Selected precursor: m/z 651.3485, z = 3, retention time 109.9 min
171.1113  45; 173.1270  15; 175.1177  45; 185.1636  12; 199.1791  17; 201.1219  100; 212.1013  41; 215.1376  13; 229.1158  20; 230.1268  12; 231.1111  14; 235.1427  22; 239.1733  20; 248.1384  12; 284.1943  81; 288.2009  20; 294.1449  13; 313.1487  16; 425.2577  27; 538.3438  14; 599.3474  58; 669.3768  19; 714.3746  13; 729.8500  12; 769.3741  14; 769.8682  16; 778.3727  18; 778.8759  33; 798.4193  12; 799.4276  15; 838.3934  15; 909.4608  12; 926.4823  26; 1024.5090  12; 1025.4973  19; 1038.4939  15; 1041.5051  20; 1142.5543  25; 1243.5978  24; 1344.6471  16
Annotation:
b2 171.1113
y1 175.1177
PN internal 212.1013
b3 284.1943
y2 288.2009
PNT internal 313.1487
y3 425.2577
y4 538.3438
y5 669.3768
y12^2 729.8500
y13-H2O^2 769.3741
y13-NH3^2 769.8682
y13^2 778.3727
y13^2 isotope 778.8759
y6 798.4193
y7-NH3 909.4608
y7 926.4823
y8 1041.5051
y9 1142.5543
y10 1243.5978
y11 1344.6471
Ranked matches:
  GLLLPNTTTDQEMLHIR | 99%
Modified residues: none | Molecular formula: C84H142N24O27S | Theoretical neutral mass: 1951.0197 Da | Precursor error: +2.0 ppm | Backbone bonds with an ion: 15 of 16 | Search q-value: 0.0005 | Neutral mass: 1951.024 Da | Order not shown by the fragments: G1-L2

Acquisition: Proteins were proteolysed with trypsin. Precursors were fragmented using HCD; instrument: Q Exactive.